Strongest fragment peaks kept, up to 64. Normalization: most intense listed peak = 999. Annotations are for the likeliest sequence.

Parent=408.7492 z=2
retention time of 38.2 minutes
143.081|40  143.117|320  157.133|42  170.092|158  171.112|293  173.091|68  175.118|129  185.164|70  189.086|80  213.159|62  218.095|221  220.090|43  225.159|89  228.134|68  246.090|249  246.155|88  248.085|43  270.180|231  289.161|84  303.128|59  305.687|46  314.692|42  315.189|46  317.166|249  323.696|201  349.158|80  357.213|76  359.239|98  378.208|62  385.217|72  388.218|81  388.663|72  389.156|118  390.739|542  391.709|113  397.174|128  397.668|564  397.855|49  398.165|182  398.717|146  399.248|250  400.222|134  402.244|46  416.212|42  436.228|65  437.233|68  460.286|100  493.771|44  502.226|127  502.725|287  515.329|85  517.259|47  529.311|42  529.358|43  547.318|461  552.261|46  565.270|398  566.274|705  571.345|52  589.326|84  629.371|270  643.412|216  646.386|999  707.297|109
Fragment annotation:
175.118,y1 +R
246.155,y2 +A
359.239,y3 +L
460.286,y4 +T
547.318,y5 +S
646.386,y6 +V
323.696,y6²⁺
171.112,b2 +AV
270.180,b3 +V
357.213,b4 +S
571.345,b6 +TL
529.311,y5-H2O
314.692,y6-H2O²⁺
143.117,a2
Rank 1: AVVSTLAR - confident
PTMs: none | Formula: C35H65N11O11 | Matched intensity: 31% | Bonds covered: 6 of 7 | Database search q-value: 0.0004 | Observed mass: 815.484 Da | Stretches of unproven order: A1-V2

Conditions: The protease used was trypsin. Instrument and fragmentation method: LTQ Orbitrap Velos, CID.